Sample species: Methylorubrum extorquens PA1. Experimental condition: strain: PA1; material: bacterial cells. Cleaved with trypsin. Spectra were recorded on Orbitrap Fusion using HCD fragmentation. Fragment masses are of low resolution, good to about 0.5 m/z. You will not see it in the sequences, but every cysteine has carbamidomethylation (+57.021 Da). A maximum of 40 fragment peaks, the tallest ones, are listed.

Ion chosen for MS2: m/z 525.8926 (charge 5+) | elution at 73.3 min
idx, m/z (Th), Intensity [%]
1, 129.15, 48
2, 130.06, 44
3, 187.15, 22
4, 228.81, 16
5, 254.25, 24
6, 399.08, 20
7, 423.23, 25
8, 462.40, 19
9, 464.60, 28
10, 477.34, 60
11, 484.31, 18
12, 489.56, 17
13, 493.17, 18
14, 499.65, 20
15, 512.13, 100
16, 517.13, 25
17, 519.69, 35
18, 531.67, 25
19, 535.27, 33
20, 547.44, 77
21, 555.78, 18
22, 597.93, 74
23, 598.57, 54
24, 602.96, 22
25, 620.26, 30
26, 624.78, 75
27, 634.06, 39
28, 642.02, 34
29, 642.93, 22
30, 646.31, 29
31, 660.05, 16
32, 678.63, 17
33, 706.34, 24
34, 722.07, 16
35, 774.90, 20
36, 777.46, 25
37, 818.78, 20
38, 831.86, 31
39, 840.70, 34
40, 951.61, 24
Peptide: LNHVAIAVKDLDAATAVYRDTLGAK (0.99)
Modifications: none | Mass error: -0.8 ppm | Explained intensity: 25% | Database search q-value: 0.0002 | Protein match: methylmalonyl-CoA epimerase (epm, Q84FV9) | Protein positions: 5-29 | Species: Methylorubrum extorquens | Precursor neutral mass: 2624.427 Da | Residues whose order the peaks leave open: L1-A5, I6-K9, L11-A14, A16-V17, Y18-K25
Ion assignments: 129.15 (y1-H2O), 462.40 (y8²⁺), 531.67 (b10²⁺), 535.27 (b5), 547.44 (y10²⁺), 597.93 (y11²⁺), 660.05 (y13-H2O²⁺ or y19³⁺), 840.70 (y16²⁺)